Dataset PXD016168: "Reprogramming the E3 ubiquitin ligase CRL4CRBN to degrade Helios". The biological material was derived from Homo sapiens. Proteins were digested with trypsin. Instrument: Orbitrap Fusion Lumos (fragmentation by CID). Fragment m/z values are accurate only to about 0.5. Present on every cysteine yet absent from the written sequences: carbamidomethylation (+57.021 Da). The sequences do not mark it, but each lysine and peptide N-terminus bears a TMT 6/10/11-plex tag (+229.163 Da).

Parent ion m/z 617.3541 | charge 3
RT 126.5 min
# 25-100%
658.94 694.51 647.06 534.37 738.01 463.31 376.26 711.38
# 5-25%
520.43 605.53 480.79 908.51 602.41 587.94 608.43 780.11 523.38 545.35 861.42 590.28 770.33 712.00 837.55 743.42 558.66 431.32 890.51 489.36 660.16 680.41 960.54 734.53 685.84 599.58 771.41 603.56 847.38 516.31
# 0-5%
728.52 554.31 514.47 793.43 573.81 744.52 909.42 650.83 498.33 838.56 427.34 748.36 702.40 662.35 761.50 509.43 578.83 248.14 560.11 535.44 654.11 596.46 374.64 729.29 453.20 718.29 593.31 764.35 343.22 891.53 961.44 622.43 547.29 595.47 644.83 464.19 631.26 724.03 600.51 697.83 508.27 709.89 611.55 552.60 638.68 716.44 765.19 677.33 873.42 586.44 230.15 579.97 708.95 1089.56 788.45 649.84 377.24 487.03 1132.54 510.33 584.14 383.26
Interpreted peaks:
376.26	y1
463.31	y2
534.37	y3
761.50	y5
890.51	y6
677.33	b4
748.36	b5
861.42	b6
960.54	b7
480.79	b7²⁺
1089.56	b8
545.35	b8²⁺
602.41	b9²⁺
658.94	b10²⁺
694.51	b11²⁺
738.01	b12²⁺
516.31	y3-H2O
743.42	y5-H2O
377.24	y1 13C
464.19	y2 13C
535.44	y3 13C
891.53	y6 13C
961.44	b7 13C
Sequences that fit: {"NSM(+15.99)VALVENLASK": 0.99}
Mods: oxidation on M3; Calculated mass: 1849.0385 Da; Error: +1.1 ppm; Bond coverage: 9 of 12; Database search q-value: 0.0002; Source protein: Unconventional myosin-Ig (MYO1G, B0I1T2); Position in protein: 582-594; Precursor neutral mass: 1849.040 Da; Order taken from the database: N1-V4